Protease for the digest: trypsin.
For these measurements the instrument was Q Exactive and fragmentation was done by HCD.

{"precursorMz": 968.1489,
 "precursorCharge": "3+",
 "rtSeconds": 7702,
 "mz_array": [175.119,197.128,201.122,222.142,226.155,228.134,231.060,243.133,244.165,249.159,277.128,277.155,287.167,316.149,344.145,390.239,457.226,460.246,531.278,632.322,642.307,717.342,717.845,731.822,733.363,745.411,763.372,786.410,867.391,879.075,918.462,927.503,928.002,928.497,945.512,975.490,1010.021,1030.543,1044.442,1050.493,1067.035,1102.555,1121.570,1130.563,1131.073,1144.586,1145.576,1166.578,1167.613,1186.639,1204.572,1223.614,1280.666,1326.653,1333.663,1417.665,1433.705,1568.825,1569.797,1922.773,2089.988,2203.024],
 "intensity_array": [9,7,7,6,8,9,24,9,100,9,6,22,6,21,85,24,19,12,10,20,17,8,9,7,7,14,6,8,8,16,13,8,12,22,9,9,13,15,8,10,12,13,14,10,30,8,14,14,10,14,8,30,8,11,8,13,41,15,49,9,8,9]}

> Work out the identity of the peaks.
y(2) +PK (244.165), y(4) +TD (460.246), y(5) +A (531.278), y(6) +T (632.322), y(7) +I (745.411), y(10) +GN[+0.9840]L (1030.543), y(11) +D (1145.576), y(15) (1569.797), y(18)^2 +TGK (928.497), y(19)^2 +Y (1010.021), y(20)^2 +N (1067.035), y(21)^2 +A (1102.555), y(22)^2 +G (1131.073), y(23)^2 +A (1166.578), y(24)^2 +N (1223.614), b(2) +DD (231.060), b(3) +L (344.145), b(4) +I (457.226), b(6) +NA (642.307), b(13) (1333.663), y(2)-H2O (226.155), b(9)-NH3 (867.391), a(3) (316.149), internal-PV (197.128), internal-IN (228.134)

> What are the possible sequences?
DDLINAGANYTGKPVEVDGN[+0.9840]LITATDPK
Assignment confidence: probable, 95%

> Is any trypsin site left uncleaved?
No site was missed.